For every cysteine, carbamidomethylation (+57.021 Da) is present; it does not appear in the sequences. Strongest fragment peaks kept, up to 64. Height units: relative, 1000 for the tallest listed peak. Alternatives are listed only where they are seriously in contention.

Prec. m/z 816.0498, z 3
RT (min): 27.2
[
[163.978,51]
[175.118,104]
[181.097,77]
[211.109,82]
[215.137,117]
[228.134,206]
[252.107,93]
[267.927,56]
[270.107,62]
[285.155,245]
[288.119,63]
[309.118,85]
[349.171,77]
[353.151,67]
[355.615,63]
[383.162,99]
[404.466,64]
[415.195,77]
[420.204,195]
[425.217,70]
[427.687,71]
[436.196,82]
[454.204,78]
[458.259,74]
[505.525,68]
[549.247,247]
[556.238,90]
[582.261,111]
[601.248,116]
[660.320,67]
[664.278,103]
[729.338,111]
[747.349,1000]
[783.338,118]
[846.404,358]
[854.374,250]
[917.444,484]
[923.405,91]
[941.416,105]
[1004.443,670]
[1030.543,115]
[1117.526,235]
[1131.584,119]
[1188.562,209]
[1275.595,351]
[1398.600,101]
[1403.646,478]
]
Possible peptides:
* HNTTQGSGASSTGETLAVPTEASDK (almost certain, 99%)
Mods: none; Formula: C98H160N30O43; Monoisotopic mass: 2445.1256 Da; Intensity explained: 57%
What each peak is: internal-TL (215.137), b2 (252.107), internal-TGE-H2O (270.107), internal-TGE (288.119), y3 (349.171), b3 (353.151), b8-H2O 2+ (383.162), y8-NH3 2+ (415.195), y4 (420.204), b9 2+ (427.687), b4-H2O (436.196), b4 (454.204), y5 (549.247), b12-H2O 2+ (556.238), b5 (582.261), internal-PTEASD (601.248), y7-H2O (729.338), y7 (747.349), b8 (783.338), y8 (846.404), b9 (854.374), y9 (917.444), b10-H2O (923.405), b10 (941.416), y10 (1030.543), y11 (1131.584), b15-H2O (1398.600)

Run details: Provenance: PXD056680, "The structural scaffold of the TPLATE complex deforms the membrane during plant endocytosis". The specimen is from Arabidopsis thaliana. The proteins had been digested by trypsin.